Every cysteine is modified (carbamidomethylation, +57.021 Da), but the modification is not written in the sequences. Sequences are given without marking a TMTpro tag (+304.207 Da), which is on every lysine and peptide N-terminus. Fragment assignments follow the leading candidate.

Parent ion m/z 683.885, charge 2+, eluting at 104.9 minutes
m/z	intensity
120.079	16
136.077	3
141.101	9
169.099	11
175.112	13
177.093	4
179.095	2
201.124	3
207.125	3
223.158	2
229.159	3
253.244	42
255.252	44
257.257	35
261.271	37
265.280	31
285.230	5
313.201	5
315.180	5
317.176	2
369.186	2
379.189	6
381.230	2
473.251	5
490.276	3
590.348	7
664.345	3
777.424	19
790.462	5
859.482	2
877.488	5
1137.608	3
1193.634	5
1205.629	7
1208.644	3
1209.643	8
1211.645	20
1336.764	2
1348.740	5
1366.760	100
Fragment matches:
ion	m/z
immonium F	120.079
y4-NH3	473.251
y4	490.276
b3	590.348
y6	664.345
y7	777.424
b5	790.462
b6-H2O	859.482
b6	877.488
precursor	1366.760
Candidates: {"GLDLSSPAFR": "90%"}
Modified residues: only the fixed ones; Monoisotopic mass: 1365.7577 Da; Explained intensity: 34%; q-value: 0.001; From protein: Thrombospondin-1 (Thbs1, A0A8C2QCY3); Taxon: Cricetulus griseus; Observed mass: 1365.755 Da; Order not shown by the fragments: G1-D3, P7-R10

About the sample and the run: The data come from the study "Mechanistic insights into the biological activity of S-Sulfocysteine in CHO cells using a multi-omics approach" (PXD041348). The sample originates from Cricetulus griseus. Sample details: run type: fraction series; strain: CHO-K1 GS; material: cells; extract: tryptic peptides, high pH reversed-phase fraction; fraction: fraction 3. Enzymatic digestion was performed using trypsin. Spectrometer: timsTOF Pro.